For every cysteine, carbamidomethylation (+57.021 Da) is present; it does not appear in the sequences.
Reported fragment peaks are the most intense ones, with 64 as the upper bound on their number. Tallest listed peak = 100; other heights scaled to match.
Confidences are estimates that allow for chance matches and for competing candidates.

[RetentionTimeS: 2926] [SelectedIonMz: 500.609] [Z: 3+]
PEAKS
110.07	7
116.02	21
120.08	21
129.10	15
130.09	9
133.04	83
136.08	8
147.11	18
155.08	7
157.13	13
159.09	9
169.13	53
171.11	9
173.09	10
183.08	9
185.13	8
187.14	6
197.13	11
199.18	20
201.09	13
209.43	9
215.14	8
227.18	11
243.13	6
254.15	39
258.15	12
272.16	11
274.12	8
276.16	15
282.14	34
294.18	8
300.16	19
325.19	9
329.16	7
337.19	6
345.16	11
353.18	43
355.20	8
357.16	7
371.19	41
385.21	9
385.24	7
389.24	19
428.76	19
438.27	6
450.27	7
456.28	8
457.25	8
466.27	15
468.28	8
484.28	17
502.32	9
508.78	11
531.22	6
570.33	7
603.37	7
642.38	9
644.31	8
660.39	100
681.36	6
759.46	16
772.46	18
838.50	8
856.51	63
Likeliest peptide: EAVAICPVGTILEK
Posterior probability: 99%
Could also be: none found
Modifications: only the fixed ones
Theoretical neutral mass: 1498.8065 Da
Matched intensity: 83%
Backbone bonds with an ion: 12 of 13
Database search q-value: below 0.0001
Protein's organism: Cupriavidus necator
Neutral mass: 1498.805 Da
What each peak is:
m/z 147.11: y1 +K
m/z 276.16: y2 +E
m/z 389.24: y3 +L
m/z 502.32: y4 +I
m/z 603.37: y5 +T
m/z 660.39: y6 +G
m/z 759.46: y7 +V
m/z 856.51: y8 +P
m/z 428.76: y8^2
m/z 508.78: y9^2 +C
m/z 201.09: b2 +EA
m/z 300.16: b3 +V
m/z 371.19: b4 +A
m/z 484.28: b5 +I
m/z 644.31: b6 +C
m/z 129.10: y1-H2O
m/z 130.09: y1-NH3
m/z 258.15: y2-H2O
m/z 642.38: y6-H2O
m/z 838.50: y8-H2O
m/z 183.08: b2-H2O
m/z 282.14: b3-H2O
m/z 353.18: b4-H2O
m/z 466.27: b5-H2O
m/z 173.09: a2
m/z 272.16: a3
m/z 456.28: a5
m/z 157.13: AI-CO internal
m/z 169.13: PV-CO internal
m/z 171.11: AV internal
m/z 185.13: AI internal
m/z 187.14: TI-CO internal
m/z 197.13: PV internal
m/z 199.18: IL-CO internal
m/z 215.14: TI internal
m/z 227.18: IL internal
m/z 243.13: LE internal
m/z 254.15: PVG internal
m/z 274.12: IC internal
m/z 345.16: AIC internal
m/z 355.20: PVGT internal
m/z 357.16: CPV internal
m/z 385.24: GTIL internal
m/z 468.28: PVGTI internal
m/z 133.04: Imm-C(cam)

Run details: The biological source of the sample is Cupriavidus necator H16. Conditions of this sample: strain: H16 (DSM 428); genome: GCA_000009285.2; material: whole cells; setting: chemostat steady state; medium: minimal medium, ammonium limitation (fructose carbon source); dilution rate: 0.20 per hour. The peptides come from proteins digested with trypsin. Setup: Q Exactive HF, HCD.